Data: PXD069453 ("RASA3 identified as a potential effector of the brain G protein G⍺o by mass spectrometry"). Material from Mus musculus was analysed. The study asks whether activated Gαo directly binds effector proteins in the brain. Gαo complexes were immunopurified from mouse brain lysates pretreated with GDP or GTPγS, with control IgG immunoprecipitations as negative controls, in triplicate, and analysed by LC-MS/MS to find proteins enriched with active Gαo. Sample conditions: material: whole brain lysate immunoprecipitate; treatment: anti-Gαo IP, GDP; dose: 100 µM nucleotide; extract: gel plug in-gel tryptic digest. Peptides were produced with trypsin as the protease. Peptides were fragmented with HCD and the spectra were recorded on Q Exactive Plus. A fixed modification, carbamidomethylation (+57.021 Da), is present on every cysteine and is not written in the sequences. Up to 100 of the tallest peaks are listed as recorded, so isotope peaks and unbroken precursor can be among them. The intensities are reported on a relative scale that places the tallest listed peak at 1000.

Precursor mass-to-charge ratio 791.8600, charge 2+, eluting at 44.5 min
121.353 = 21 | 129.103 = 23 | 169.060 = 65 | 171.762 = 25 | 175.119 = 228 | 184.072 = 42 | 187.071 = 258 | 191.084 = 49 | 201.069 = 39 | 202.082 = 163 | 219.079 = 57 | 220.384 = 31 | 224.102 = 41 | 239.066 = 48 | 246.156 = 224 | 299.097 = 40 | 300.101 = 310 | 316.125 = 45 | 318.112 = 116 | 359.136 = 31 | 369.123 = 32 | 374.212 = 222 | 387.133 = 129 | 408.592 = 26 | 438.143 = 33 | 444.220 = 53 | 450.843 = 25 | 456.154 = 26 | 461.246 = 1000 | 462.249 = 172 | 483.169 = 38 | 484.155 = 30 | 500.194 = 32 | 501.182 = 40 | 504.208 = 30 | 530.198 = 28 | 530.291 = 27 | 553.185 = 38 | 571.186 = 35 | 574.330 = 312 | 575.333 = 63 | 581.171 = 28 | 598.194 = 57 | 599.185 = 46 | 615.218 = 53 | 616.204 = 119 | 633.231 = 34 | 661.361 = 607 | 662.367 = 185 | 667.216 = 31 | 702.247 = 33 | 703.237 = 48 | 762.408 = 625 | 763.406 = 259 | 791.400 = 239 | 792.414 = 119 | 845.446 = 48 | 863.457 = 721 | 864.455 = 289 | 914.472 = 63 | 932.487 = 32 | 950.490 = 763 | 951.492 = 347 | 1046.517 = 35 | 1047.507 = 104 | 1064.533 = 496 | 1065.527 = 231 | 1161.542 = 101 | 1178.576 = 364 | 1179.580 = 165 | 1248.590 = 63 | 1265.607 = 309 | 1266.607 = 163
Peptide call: EGMSNNSTTSISQAR
Confidence: almost certain
PTMs: none
Chemical formula: C60H103N21O27S
Calculated monoisotopic mass: 1581.7053 Da
Precursor error: +0.1 ppm
Bond coverage: 13 of 14
Order not shown by the fragments: E1-G2
Fragment matches: b2-H2O = 169.060, y1 = 175.119, internal-SN-H2O = 184.072, b2 = 187.071, internal-MS-CO = 191.084, internal-MS-H2O = 201.069, internal-SN = 202.082, internal-MS = 219.079, y2 = 246.156, b3-H2O = 300.101, internal-SNN = 316.125, b3 = 318.112, y3 = 374.212, b4-H2O = 387.133, y4-NH3 = 444.220, y4 = 461.246, y4 13C = 462.249, y5 = 574.330, y5 13C = 575.333, b6-H2O = 615.218, b6-NH3 = 616.204, b6 = 633.231, y6 = 661.361, y6 13C = 662.367, b7-H2O = 702.247, b7-NH3 = 703.237, y7 = 762.408, y7 13C = 763.406, y8-H2O = 845.446, y8 = 863.457, y8 13C = 864.455, y9-H2O = 932.487, y9 = 950.490, y9 13C = 951.492, y10-H2O = 1046.517, y10-NH3 = 1047.507, y10 = 1064.533, y11-NH3 = 1161.542, y11 = 1178.576, y11 13C = 1179.580, y12-NH3 = 1248.590, y12 = 1265.607, y12 13C = 1266.607